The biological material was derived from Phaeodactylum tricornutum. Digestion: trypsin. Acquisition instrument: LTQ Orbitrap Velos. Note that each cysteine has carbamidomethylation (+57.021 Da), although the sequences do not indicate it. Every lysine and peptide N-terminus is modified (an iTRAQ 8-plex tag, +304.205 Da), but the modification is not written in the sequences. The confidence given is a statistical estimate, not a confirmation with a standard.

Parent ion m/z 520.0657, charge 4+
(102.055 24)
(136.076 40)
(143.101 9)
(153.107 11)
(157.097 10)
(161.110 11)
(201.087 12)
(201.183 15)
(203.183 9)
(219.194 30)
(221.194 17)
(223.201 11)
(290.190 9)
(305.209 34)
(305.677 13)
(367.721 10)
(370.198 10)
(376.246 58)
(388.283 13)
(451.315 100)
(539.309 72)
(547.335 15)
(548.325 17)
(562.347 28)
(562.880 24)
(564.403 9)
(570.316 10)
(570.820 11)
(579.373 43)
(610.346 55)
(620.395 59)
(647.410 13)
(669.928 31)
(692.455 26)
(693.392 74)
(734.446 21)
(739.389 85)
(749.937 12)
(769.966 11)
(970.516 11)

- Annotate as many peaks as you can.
  y1 451.315
y2 579.373
y2²⁺ 290.190
y3 692.455
y4²⁺ 562.880
y5²⁺ 620.395
y6²⁺ 669.928
y7²⁺ 734.446
y8²⁺ 769.966
b1 376.246
b2 539.309
b3 610.346
b4 739.389
b7²⁺ 693.392
b8²⁺ 749.937
y2-NH3 562.347
int(AE) 201.087
imm. E 102.055
imm. Y 136.076
tag ion 305.209

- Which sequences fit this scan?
  * AYAEVDKLQK (99%)

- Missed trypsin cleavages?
  1, after K7.

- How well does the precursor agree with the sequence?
  The deviation from the calculated m/z of 520.0660 is -0.5 ppm.

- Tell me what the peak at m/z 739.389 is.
  It is b4 at m/z 739.389: the first 4 residues (AYAE), charge 1+.

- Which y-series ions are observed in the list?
  y1, y2, y3, y4, y5, y6, y7 and y8.